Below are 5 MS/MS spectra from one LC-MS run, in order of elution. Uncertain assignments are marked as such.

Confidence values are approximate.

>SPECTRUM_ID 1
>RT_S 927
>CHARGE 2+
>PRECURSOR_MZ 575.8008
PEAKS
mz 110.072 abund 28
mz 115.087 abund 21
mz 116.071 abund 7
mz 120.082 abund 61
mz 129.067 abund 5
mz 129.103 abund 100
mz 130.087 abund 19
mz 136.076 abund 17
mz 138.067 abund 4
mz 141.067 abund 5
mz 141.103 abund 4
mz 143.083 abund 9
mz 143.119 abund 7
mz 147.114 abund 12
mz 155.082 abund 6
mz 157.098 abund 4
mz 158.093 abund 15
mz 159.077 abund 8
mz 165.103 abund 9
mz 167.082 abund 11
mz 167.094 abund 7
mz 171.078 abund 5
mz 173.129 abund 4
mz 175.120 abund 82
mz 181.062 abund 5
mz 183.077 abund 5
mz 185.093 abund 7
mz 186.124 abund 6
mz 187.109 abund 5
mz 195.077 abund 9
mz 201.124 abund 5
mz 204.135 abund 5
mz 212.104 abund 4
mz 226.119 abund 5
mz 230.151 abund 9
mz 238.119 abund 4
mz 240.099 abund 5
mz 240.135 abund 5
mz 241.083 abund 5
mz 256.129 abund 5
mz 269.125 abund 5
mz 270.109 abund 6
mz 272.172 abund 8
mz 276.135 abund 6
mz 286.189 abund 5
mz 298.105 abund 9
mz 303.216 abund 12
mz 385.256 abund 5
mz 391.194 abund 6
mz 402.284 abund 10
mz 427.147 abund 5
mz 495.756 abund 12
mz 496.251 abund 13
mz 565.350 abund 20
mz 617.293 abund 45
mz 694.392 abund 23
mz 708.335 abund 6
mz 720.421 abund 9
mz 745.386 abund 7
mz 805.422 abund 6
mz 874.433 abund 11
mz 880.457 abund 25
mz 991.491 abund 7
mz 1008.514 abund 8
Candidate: AAQE(cam)EYVKR
Match probability: 0.75
Peaks accounted for: a2 = 115.087, imm Y = 136.076, b2 = 143.083, y1-NH3 = 158.093, y1 = 175.120, y2-NH3 = 286.189, y2 = 303.216, y3-NH3 = 385.256, y3 = 402.284, y7-H2O^2 = 495.756, y7-NH3^2 = 496.251, y4 = 565.350, y5 = 694.392, y6 = 880.457, y7-NH3 = 991.491, y7 = 1008.514

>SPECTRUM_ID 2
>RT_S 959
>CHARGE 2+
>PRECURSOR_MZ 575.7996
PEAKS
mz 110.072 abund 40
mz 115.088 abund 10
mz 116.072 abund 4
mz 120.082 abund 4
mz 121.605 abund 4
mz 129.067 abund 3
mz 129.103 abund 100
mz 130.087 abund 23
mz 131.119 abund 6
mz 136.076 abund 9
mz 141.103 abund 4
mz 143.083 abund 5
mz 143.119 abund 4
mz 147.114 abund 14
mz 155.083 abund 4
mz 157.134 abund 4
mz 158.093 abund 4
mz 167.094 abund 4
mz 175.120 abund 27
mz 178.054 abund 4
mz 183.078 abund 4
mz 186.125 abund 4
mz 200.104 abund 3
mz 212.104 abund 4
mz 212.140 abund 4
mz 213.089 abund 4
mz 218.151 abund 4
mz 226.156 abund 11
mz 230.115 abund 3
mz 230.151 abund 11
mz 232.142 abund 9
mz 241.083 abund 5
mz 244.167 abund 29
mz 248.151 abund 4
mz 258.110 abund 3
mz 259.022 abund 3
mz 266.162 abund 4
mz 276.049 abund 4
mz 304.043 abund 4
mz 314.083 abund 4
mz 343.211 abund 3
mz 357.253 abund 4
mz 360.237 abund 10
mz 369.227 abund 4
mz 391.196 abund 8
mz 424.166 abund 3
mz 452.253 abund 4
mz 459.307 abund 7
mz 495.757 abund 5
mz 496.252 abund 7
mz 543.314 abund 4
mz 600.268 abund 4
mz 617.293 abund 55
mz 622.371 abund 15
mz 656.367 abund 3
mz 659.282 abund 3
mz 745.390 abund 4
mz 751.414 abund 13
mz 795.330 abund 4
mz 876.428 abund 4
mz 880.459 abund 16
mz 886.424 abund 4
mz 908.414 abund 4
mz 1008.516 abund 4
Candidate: AAQEEYVK(cam)R
Match probability: 0.75
Peaks accounted for: a2 = 115.088, imm Y = 136.076, b2 = 143.083, y1-NH3 = 158.093, y1 = 175.120, y2-NH3 = 343.211, y2 = 360.237, y3 = 459.307, y7-H2O^2 = 495.757, y7-NH3^2 = 496.252, y4 = 622.371, y5 = 751.414, y6 = 880.459, y7 = 1008.516

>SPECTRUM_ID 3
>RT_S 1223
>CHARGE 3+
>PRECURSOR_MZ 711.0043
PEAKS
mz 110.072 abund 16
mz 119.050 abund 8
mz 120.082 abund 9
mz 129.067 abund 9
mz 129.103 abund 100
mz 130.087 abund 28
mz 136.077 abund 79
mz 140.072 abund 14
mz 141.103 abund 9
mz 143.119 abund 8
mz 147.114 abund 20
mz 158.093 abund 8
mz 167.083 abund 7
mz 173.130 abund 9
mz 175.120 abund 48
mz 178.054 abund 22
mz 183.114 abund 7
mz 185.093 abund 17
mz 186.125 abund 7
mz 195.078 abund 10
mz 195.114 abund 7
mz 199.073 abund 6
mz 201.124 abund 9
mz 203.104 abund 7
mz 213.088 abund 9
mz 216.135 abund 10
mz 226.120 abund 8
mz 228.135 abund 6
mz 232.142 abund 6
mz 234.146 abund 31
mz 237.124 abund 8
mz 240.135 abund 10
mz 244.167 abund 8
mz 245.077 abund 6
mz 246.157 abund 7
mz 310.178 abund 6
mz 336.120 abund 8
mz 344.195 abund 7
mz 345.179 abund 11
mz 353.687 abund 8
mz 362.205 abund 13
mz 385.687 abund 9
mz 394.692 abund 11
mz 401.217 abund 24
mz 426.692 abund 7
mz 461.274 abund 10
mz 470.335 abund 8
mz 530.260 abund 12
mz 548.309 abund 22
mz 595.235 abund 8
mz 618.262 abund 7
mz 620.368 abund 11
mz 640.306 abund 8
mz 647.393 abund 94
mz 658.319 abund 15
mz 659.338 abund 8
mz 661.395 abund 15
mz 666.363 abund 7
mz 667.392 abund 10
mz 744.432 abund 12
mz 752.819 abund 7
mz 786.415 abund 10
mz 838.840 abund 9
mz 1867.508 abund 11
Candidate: GRM(diox)SMKEVDEQM(ox)LSVQSK
Match probability: 0.35
Peaks accounted for: y1-H2O = 129.103, y1-NH3 = 130.087, y1 = 147.114, y2-H2O = 216.135, y2 = 234.146, y3-H2O = 344.195, y3-NH3 = 345.179, y3 = 362.205, b7^2 = 426.692, y4 = 461.274, y5 = 548.309, b5 = 595.235, y6 = 661.395, y7-CH4SO = 744.432

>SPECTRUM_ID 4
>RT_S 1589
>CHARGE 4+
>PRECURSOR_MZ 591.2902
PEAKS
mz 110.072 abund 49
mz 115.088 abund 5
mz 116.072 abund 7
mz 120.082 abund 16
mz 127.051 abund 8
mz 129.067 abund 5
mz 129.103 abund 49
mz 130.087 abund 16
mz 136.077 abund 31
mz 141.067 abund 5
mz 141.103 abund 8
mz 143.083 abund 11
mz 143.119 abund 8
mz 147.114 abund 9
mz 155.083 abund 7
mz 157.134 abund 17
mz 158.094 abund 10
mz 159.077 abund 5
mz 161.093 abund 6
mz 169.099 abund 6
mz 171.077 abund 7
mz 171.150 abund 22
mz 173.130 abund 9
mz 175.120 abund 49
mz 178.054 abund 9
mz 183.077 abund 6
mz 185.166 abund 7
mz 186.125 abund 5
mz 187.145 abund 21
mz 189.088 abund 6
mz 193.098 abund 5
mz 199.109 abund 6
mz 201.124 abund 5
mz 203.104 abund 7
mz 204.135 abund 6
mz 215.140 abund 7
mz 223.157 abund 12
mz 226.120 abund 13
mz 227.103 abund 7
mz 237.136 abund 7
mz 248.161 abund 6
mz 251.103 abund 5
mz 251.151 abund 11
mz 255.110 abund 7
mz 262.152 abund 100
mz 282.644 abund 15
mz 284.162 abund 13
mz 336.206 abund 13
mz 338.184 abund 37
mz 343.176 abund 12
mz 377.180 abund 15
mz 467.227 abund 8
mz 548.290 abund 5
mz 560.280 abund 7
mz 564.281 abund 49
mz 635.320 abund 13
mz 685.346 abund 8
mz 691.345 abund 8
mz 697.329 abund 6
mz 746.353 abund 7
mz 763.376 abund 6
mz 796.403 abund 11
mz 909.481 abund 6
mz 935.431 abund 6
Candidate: VVHLYRN(deam)GKDQDGDQAPEYR picked at isotope +1
Match probability: 0.85
Peaks accounted for: imm H = 110.072, imm Y = 136.077, y1-NH3 = 158.094, a2 = 171.150, y1 = 175.120, y4^2 = 282.644, b3 = 336.206, y2 = 338.184, y3 = 467.227, internal-LYRN(deam) = 548.290, y4 = 564.281, y5 = 635.320, y6-NH3 = 746.353, y6 = 763.376, y8 = 935.431

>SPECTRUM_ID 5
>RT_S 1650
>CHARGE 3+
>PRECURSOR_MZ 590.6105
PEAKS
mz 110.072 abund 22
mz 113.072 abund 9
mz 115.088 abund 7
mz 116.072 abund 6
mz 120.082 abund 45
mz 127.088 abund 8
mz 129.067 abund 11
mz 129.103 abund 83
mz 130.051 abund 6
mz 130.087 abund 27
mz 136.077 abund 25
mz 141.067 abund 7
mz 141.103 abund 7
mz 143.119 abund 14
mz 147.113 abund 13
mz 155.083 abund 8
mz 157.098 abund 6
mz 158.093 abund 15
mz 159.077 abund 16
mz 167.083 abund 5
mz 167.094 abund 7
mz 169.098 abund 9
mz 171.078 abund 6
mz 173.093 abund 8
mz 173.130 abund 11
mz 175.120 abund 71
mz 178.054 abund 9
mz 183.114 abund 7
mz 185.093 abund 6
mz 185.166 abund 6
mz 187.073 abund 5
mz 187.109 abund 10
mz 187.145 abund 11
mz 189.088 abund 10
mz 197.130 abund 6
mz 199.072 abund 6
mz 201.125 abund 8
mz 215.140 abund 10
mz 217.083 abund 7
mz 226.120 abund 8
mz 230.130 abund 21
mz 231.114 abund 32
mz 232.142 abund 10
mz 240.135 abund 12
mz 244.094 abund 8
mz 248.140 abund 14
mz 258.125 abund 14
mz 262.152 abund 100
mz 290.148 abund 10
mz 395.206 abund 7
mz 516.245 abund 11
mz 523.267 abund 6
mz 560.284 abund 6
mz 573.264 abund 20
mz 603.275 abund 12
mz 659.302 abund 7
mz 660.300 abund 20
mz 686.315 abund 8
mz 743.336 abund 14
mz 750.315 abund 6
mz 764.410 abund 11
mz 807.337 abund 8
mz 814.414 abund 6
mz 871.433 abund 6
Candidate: QFLSETEKM(ox)SPE(cam)DR
Match probability: 0.30
Peaks accounted for: imm F = 120.082, y1-NH3 = 158.093, y1 = 175.120, a2 = 248.140, b2-H2O = 258.125, y2 = 290.148, y4 = 573.264, y5 = 660.300, y6-CH4SO = 743.336, y6 = 807.337, y7-CH4SO = 871.433

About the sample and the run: The sample comes from Homo sapiens. The study compares alpha-synuclein interactomes in post-mortem brain from multiple system atrophy and Parkinson's disease/dementia with Lewy bodies. It uses in-situ proximity labelling (biotinylation by antibody recognition, BAR) with antibodies against phosphorylated serine 129 alpha-synuclein (aggregates) or total alpha-synuclein, plus an antibody-omission control, on pooled forebrain (caudate/putamen) and midbrain sections. The sample: material: post-mortem brain sections (striatum and midbrain, pooled); extract: streptavidin bead capture of BAR-biotinylated proteins. Protease for the digest: trypsin. Precursors were fragmented using HCD; instrument: Orbitrap Fusion.